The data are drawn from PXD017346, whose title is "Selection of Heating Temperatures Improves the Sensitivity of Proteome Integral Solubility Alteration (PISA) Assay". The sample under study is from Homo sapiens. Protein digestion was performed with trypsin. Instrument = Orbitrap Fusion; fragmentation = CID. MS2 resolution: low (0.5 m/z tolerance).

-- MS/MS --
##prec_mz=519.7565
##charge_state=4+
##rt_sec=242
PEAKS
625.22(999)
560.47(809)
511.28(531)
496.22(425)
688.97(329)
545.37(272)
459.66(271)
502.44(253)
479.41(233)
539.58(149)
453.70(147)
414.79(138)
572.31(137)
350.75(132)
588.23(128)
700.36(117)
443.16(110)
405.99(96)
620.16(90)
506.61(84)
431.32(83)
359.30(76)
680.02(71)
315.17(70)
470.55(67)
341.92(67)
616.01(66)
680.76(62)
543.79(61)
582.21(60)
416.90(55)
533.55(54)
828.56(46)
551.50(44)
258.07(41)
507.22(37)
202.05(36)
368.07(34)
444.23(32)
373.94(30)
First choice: NSLQEQQEEEEEARK[TMT6plex]
Confidence: almost certain, 99%
Modifications: a TMT 6/10/11-plex tag on K15; Molecular formula: C81[13C]4H139N24[15N]O35; Explained intensity: 76%; Cleavages seen: 9 of 14; Taxon: Homo sapiens; Precursor neutral mass: 2074.997 Da; Residues the ladder does not order: N1-S2, E11-K15
Fragment ions:
  202.05 b2+
  315.17 b3+
  350.75 b6++
  359.30 y1-NH3+
  405.99 b7-H2O++
  414.79 b7++
  431.32 y5++
  443.16 b4+
  444.23 b4+ 13C
  459.66 y9+++
  479.41 b8++
  496.22 y6++ or y10-H2O+++
  502.44 y10+++
  543.79 b9++
  545.37 y11+++
  560.47 y7++
  572.31 b5+
  588.23 y12+++
  616.01 y8-H2O++
  625.22 y8++
  680.02 y9-H2O++
  688.97 y9++
  700.36 b6+
  828.56 b7+